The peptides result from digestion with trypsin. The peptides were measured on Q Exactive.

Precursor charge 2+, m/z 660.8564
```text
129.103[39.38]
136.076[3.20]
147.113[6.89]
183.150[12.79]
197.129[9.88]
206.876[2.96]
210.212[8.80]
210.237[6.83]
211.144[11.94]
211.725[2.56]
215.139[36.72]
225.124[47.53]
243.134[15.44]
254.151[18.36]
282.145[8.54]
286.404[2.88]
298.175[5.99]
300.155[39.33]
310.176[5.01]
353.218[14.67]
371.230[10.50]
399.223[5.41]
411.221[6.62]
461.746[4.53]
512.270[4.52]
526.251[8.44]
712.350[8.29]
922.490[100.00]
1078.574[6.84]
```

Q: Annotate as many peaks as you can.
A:
| m/z | ion |
|---|---|
| 147.113 | y1 +K |
| 310.176 | y2 +Y |
| 411.221 | y3 +T |
| 526.251 | y4 +D |
| 712.350 | y6 +SV |
| 922.490 | y8 +PI |
| 461.746 | y8++ |
| 1078.574 | y10 +GV |
| 243.134 | b2 +EL |
| 300.155 | b3 +G |
| 399.223 | b4 +V |
| 129.103 | y1-H2O |
| 225.124 | b2-H2O |
| 282.145 | b3-H2O |
| 215.139 | a2 |
| 371.230 | a4 |
| 183.150 | int PI-CO |
| 197.129 | int VP |
| 211.144 | int PI |
| 254.151 | int GVP |
| 298.175 | int PIS |
| 512.270 | int PISVD |
| 136.076 | immonium Y |

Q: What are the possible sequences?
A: ELGVPISVDTYK (99%)

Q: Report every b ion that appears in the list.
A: b2, b3 and b4.

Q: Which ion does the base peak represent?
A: The signal at m/z 922.490 is annotated y8: the last 8 residues (PISVDTYK), charge 1+.

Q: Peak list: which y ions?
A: y1, y2, y3, y4, y6, y8 and y10.

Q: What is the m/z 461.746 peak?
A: What appears at m/z 461.746 is y8++, namely the last 8 residues (PISVDTYK), charge 2+.